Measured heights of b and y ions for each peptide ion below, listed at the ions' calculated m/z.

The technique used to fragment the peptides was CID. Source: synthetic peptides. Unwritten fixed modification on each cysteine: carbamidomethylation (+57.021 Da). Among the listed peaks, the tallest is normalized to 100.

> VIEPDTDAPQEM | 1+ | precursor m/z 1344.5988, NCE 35
• 407.159/0.8 <y3>
• 439.255/0.2 <b4>
• 504.212/29.0 <y4>
• 554.282/0.4 <b5>
• 575.249/13.5 <y5>
• 655.330/1.7 <b6>
• 690.276/1.2 <y6>
• 770.357/4.4 <b7>
• 791.324/4.1 <y7>
• 841.394/61.7 <b8>
• 906.351/0.4 <y8>
• 938.447/2.0 <b9>
• 1003.404/100.0 <y9>
• 1066.505/11.7 <b10>
• 1132.446/27.0 <y10>
• 1195.548/49.6 <b11>
• 1245.530/0.5 <y11>

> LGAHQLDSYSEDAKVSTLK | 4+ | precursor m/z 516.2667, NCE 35
• 147.113/0.3 <y1>
• 171.113/4.4 <b2>
• 181.126/0.7 <y3++>
• 242.150/2.0 <b3>
• 249.497/1.6 <y7+++>
• 254.137/5.0 <b5++>
• 260.197/2.3 <y2>
• 274.176/3.1 <y5++>
• 287.840/9.6 <y8+++>
• 310.679/11.8 <b6++>
• 338.224/2.8 <y6++>
• 359.864/5.4 <y10+++>
• 361.245/4.8 <y3>
• 368.193/44.3 <b7++>
• 373.742/100.0 <y7++>
• 379.209/8.5 <b4>
• 411.709/11.2 <b8++>
• 414.219/10.2 <y11+++>
• 431.256/6.7 <y8++>
• 443.230/7.0 <y12+++>
• 448.277/6.6 <y4>
• 481.572/2.6 <y13+++>
• 493.241/5.5 <b9++>
• 495.777/10.9 <y9++>
• 507.267/26.0 <b5>
• 519.267/0.2 <y14+++>
• 536.757/1.5 <b10++>
• 539.293/41.9 <y10++>
• 547.345/10.6 <y5>
• 567.941/0.5 <b16+++>
• 601.278/3.9 <b11++>
• 601.623/3.9 <b17+++>
• 607.639/10.9 <y16+++>
• 620.352/15.5 <b6>
• 620.825/49.1 <y11++>
• 631.318/62.6 <y17+++>
• 639.318/5.3 <b18+++>
• 650.325/78.5 <y18+++>
• 658.791/37.0 <b12++>
• 664.341/48.1 <y12++>
• 675.440/2.1 <y6>
• 694.310/1.4 <b13++>
• 721.854/47.6 <y13++>
• 735.378/9.9 <b7>
• 746.477/1.6 <y7>
• 758.357/1.5 <b14++>
• 778.396/8.1 <y14++>
• 807.892/1.8 <b15++>
• 822.410/5.2 <b8>
• 842.425/3.5 <y15++>
• 851.408/0.6 <b16++>
• 861.504/1.2 <y8>
• 901.931/1.8 <b17++>
• 910.955/0.2 <y16++>
• 946.473/0.2 <y17++>
• 985.474/3.4 <b9>
• 990.547/0.2 <y9>
• 1072.506/0.2 <b10>
• 1077.579/1.2 <y10>
• 1201.548/0.2 <b11>
• 1240.642/0.2 <y11>
• 1316.575/0.3 <b12>
• 1387.612/0.2 <b13>

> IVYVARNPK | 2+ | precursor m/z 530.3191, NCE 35
• 213.160/17.8 <b2>
• 244.166/8.7 <y2>
• 293.177/0.4 <y5++>
• 342.711/4.6 <y6++>
• 351.719/0.2 <b6++>
• 358.208/4.2 <y3>
• 376.223/18.0 <b3>
• 408.740/0.8 <b7++>
• 424.243/100.0 <y7++>
• 457.266/1.7 <b8++>
• 473.777/27.9 <y8++>
• 475.292/3.3 <b4>
• 514.310/9.5 <y4>
• 546.329/0.7 <b5>
• 585.347/38.3 <y5>
• 684.415/31.6 <y6>
• 702.430/7.1 <b6>
• 816.473/23.9 <b7>
• 847.478/84.5 <y7>
• 913.525/0.6 <b8>
• 946.547/2.8 <y8>